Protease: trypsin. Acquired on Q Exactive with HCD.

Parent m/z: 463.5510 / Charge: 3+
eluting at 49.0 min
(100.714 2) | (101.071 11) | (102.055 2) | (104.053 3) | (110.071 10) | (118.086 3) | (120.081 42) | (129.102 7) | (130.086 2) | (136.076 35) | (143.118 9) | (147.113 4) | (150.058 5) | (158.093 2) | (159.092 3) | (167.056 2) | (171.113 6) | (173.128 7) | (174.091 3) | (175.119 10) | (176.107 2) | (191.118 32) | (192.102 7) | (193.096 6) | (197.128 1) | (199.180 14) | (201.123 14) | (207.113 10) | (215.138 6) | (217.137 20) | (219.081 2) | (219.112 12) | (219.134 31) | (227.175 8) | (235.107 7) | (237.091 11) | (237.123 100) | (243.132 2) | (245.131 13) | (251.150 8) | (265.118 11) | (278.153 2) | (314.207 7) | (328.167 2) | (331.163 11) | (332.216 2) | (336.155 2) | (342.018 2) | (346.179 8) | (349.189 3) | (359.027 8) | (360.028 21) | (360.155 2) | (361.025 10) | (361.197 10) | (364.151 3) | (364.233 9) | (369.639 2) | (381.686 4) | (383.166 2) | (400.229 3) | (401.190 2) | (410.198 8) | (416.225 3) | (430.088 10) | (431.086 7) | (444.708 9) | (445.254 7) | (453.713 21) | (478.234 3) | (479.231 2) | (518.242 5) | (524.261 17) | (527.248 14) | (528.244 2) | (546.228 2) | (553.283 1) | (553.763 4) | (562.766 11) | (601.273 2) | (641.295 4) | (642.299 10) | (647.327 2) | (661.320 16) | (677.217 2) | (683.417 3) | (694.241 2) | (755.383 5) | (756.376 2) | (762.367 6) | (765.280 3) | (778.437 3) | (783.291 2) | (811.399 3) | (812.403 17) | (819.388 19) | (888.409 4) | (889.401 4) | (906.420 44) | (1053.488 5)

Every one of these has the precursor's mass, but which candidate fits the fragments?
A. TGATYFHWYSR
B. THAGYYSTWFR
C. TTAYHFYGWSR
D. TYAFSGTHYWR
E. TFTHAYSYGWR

D; TYAFSGTHYWR. Matched b and y ion counts: 3 for A, 1 for B, 1 for C, 16 for D and 2 for E.

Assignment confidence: 99%
Annotation: y1 at 175.12 | y2 at 361.20 | y3 at 524.26 | y4 at 661.32 | y4++ at 331.16 | y5 at 762.37 | y5++ at 381.69 | y6 at 819.39 | y6++ at 410.20 | y7 at 906.42 | y7++ at 453.71 | y8 at 1053.49 | y8++ at 527.25 | y9++ at 562.77 | b2 at 265.12 | b3 at 336.16 | y1-NH3 at 158.09 | y6-H2O++ at 401.19 | y7-H2O at 888.41 | y7-NH3 at 889.40 | y7-H2O++ at 444.71 | y8-H2O++ at 518.24 | y9-H2O++ at 553.76 | a2 at 237.12 | internal AF-CO at 191.12 | internal YA-CO at 207.11 | internal AF at 219.11 | internal YA at 235.11 | internal SGTH at 383.17 | imm H at 110.07 | imm F at 120.08 | imm Y at 136.08 | imm W at 159.09